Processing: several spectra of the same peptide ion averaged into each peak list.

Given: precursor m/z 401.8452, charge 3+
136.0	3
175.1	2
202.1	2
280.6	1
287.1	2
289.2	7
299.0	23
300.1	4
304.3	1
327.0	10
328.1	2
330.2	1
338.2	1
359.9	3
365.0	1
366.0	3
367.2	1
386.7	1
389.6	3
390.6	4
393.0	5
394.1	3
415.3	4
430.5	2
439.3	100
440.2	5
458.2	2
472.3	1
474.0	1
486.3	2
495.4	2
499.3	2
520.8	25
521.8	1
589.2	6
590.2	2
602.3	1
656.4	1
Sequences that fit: {"YYAMDRDNR": "very high"}
PTMs: none
Calculated mass: 1202.5139 Da
Intensity explained: 69%
Cleavages seen: 3 of 8
Source protein: 2,3-bisphosphoglycerate-independent phosphoglycerate mutase (gpmI, P37689)
Position in protein: 188-196
Ion assignments:
  289.2 y2
  299.0 a2
  327.0 b2
  439.3 y7(2+)
  458.2 b7(2+)
  520.8 y8(2+)

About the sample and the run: Organism(s): Escherichia coli. Note that fragmentation was by CID. MS2 resolution: low (0.5 m/z tolerance).